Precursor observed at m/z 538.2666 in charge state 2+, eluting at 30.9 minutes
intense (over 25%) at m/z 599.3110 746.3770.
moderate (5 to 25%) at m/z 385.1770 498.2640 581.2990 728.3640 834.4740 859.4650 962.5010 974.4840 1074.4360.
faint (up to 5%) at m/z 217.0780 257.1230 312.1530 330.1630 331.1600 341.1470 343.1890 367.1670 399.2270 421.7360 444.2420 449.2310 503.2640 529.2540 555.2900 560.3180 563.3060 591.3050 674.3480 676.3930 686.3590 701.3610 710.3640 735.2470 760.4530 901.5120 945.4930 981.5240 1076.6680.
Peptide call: TDIFTLGATH 99%
Theoretical neutral mass: 1074.5346 Da; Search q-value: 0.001; Taxon: Periconia digitata; Precursor neutral mass: 1074.519 Da; Cleavage: one end was not made by the enzyme
Peak assignments: 257.1230 y2 | 385.1770 y4 | 498.2640 y5 | 599.3110 y6 | 746.3770 y7 | 859.4650 y8 | 974.4840 y9 | 217.0780 b2 | 330.1630 b3 | 367.1670 y4-H2O | 581.2990 y6-H2O | 728.3640 y7-H2O | 312.1530 b3-H2O

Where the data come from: Taxon: Periconia digitata. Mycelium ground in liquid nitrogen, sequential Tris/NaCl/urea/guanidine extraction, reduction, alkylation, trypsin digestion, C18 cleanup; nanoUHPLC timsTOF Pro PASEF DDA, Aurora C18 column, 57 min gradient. Conditions of this sample: strain: Y3 (CNCM I-4278); material: mycelium. Cleaved with trypsin. Mass spectrometer used: timsTOF Pro.